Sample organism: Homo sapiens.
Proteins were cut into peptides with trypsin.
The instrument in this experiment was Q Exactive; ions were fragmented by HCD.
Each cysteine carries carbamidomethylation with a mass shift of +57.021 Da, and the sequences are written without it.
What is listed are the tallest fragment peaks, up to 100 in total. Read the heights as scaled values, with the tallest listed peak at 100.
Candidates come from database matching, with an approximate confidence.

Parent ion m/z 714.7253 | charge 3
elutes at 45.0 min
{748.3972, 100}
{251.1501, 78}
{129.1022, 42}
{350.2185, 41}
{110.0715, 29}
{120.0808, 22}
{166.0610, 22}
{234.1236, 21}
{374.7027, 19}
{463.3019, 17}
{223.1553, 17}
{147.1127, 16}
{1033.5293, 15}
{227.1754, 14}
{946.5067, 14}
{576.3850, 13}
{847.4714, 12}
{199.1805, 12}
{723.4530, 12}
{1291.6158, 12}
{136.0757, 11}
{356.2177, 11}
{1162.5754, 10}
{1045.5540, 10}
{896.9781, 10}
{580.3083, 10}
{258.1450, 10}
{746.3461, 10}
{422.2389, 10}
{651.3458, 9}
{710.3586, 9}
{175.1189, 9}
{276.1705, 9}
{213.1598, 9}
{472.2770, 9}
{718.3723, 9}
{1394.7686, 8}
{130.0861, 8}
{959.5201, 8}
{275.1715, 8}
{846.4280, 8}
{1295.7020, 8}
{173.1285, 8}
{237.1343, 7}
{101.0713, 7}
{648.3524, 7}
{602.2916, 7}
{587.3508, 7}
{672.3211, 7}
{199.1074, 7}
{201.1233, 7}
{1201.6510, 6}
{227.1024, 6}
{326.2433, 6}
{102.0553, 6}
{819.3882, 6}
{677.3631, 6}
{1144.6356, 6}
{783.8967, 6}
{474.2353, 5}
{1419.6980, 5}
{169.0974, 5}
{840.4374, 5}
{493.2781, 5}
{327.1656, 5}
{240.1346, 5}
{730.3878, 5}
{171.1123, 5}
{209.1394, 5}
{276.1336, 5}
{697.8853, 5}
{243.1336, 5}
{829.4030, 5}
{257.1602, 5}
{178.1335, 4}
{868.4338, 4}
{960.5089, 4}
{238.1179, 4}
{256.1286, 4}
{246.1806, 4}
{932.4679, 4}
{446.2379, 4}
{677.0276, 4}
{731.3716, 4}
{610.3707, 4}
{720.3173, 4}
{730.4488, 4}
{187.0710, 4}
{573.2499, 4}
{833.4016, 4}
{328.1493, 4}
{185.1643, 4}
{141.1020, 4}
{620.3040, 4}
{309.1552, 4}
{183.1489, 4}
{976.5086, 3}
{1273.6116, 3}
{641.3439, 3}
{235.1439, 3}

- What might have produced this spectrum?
  LHVLLFKEEGEVPASAFQK (very high, 99%)

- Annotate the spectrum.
  immonium Q	101.0713
immonium E	102.0553
immonium H	110.0715
immonium F	120.0808
y1-H2O	129.1022
y1-NH3	130.0861
int. PA-CO	141.1020
y1	147.1127
int. PA	169.0974
int. VL-CO	185.1643
int. EG	187.0710
int. LL-CO	199.1805
int. HV-CO	209.1394
int. VL	213.1598
a2	223.1553
int. LL	227.1754
int. HV	237.1343
int. PAS-H2O	238.1179
b2	251.1501
int. PAS	256.1286
y2-H2O	257.1602
y2-NH3	258.1450
y2	275.1715
int. FQ	276.1336
int. FK	276.1705
int. VLL	326.2433
int. PASA	327.1656
b3	350.2185
y7 2+	374.7027
y3	422.2389
b4	463.3019
int. PASAF	474.2353
y4	493.2781
b5	576.3850
y5	580.3083
int. PASAFQ	602.2916
b11 2+	648.3524
y6	651.3458
y18 3+	677.0276
y18 3+ 13C	677.3631
b12 2+	697.8853
y13 2+	710.3586
b6	723.4530
y7-H2O	730.3878
y7-NH3	731.3716
y7	748.3972
y14 2+	783.8967
y15 2+	840.4374
y8	847.4714
y16 2+	896.9781
y17 2+	946.5067
y9	976.5086
y10	1033.5293
y11	1162.5754
y12-H2O	1273.6116
y12	1291.6158
b11	1295.7020
b12	1394.7686
y13	1419.6980